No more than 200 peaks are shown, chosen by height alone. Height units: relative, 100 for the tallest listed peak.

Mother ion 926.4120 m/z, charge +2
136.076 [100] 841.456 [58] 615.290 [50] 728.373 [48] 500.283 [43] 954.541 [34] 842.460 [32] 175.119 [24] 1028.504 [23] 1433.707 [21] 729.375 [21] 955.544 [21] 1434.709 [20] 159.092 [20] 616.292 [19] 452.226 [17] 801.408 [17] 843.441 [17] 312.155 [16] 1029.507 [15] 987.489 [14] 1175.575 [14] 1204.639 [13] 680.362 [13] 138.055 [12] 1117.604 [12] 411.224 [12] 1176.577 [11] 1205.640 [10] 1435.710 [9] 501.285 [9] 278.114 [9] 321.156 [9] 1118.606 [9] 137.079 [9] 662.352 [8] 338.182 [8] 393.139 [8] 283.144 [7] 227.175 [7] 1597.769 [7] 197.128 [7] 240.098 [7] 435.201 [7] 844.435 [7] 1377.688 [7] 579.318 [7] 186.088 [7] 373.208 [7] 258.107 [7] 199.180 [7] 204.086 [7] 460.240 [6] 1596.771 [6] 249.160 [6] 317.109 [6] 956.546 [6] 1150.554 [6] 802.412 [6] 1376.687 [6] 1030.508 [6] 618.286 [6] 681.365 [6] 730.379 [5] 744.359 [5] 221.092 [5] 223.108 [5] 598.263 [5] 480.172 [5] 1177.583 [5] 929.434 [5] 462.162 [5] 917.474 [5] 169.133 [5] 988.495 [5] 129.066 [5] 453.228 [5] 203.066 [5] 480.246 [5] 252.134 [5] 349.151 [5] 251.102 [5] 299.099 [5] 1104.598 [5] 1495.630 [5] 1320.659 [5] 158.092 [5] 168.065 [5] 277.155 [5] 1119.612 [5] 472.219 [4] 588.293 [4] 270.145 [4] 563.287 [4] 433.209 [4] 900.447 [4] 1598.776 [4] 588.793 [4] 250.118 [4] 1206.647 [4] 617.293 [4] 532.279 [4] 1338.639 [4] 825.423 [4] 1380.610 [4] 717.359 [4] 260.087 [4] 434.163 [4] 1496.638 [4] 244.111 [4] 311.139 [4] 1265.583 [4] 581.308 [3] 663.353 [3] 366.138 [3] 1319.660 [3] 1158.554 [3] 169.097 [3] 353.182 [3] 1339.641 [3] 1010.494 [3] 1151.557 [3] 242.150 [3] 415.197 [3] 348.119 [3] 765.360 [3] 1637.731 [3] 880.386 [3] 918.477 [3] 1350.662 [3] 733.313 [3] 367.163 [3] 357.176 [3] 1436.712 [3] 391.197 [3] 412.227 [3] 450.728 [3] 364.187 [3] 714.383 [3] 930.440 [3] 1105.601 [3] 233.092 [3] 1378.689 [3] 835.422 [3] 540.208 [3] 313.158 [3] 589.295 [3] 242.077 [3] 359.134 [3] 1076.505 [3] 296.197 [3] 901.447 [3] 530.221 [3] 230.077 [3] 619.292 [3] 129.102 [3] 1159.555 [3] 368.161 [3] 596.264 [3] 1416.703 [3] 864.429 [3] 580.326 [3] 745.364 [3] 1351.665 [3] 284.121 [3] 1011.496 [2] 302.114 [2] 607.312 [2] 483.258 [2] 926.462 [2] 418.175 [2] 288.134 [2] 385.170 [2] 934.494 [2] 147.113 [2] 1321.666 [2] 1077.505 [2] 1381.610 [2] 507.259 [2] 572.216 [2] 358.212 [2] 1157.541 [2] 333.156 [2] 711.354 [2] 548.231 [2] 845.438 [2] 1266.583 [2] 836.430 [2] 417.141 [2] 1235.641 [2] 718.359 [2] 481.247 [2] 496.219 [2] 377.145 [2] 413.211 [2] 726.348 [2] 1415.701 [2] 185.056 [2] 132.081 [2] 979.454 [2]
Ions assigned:
136.076  imm Y
137.079  imm Y+i
158.092  y1-NH3
159.092  imm W
175.119  y1
312.155  internal VDP
313.158  internal VDP+i
359.134  internal GWD
417.141  internal WDD
472.219  b4
483.258  y4-NH3
500.283  y4
501.285  y4+i
714.383  y6
801.408  y7
802.412  y7+i
987.489  y8
988.495  y8+i
1150.554  y9
1151.557  y9+i
1265.583  y10
1266.583  y10+i
1380.610  y11
1381.610  y11+i
1495.630  y12
1496.638  y12+i
Rank 1: LGWDDDYWSVDPLDR (very high, 99%)
Modifications: none
Chemical formula: C84H114N20O28
Explained intensity: 22%
Bond coverage: 9 of 14
Protein's organism: Homo sapiens

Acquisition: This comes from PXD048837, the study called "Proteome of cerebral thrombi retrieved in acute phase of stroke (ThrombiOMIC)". The sample was taken from Homo sapiens. Sample details: material: cerebral thrombus; clinical group: acute ischemic stroke with large vessel occlusion; treatment: mechanical thrombectomy; extract: gel portion 130-40 kDa, in-gel tryptic digest. enzyme=trypsin. MS instrument: Q Exactive | fragmentation: HCD.